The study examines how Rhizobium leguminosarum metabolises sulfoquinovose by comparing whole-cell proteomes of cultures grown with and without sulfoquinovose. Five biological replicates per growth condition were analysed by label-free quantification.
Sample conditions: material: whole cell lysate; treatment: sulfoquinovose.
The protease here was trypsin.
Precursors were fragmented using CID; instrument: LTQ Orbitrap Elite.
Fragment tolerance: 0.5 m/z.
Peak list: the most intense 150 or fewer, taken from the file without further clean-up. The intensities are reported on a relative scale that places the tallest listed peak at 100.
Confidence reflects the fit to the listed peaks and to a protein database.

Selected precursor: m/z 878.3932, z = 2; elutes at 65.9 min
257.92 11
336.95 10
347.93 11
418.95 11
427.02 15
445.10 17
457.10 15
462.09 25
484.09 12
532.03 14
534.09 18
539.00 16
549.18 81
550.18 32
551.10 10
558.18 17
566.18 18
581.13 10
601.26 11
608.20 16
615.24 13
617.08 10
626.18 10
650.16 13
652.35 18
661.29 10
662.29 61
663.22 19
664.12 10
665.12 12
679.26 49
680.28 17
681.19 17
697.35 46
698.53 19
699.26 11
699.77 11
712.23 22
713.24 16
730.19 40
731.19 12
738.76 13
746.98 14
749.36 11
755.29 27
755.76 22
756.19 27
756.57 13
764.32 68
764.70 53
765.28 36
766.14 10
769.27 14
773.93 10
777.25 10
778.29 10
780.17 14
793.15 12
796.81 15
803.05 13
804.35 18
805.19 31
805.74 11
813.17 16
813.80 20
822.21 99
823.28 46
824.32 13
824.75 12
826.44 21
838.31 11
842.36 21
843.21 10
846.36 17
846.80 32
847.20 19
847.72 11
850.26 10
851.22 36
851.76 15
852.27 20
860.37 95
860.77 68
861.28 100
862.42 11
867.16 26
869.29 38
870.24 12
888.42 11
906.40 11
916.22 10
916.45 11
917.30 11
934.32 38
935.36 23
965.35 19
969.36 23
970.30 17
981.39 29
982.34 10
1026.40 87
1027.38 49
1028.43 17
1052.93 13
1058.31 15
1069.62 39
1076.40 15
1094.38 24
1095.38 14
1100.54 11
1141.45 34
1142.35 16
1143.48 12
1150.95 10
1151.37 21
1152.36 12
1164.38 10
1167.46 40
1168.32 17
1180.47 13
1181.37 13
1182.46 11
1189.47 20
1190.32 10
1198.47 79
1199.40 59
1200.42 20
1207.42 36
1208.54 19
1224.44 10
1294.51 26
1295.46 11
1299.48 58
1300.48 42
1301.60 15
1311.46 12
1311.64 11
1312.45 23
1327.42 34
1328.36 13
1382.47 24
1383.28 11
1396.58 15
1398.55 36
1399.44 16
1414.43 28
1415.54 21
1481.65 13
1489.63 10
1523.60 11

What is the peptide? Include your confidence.
IDLDTGDGFC[+57.0215]LSNNSK (very high)

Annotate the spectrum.
y4 462.09
y5 549.18
y6 662.29
y7 822.21
y8 969.36
y9 1026.40
y10 1141.45
y11 1198.47
y12 1299.48
y13 1414.43
y14^2+ 764.32
b4 457.10
b5 558.18
b6 615.24
b7 730.19
b9 934.32
b10 1094.38
b11 1207.42
b12 1294.51
y4-17 445.10
y11-18 1180.47
y11-17 1181.37
b7-18 712.23
b8-18 769.27
b10-18 1076.40
b11-18 1189.47
parent-18^2+ 869.29
y5 isotope 550.18
y6 isotope 663.22
b7 isotope 731.19
y7 isotope 823.28
b9 isotope 935.36
y8 isotope 970.30
y9 isotope 1027.38
b10 isotope 1095.38
y10 isotope 1142.35
y11-17 isotope 1182.46
b11-18 isotope 1190.32
y11 isotope 1199.40
b11 isotope 1208.54
b12 isotope 1295.46
y12 isotope 1300.48
y13 isotope 1415.54

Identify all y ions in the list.
y4, y5, y6, y7, y8, y9, y10, y11, y12, y13 and y14.

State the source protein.
Glycosyl hydrolase (A4A59_16030, A0A154IK63, Rhizobium leguminosarum), residues 338 to 353 (shared; other genes: 8).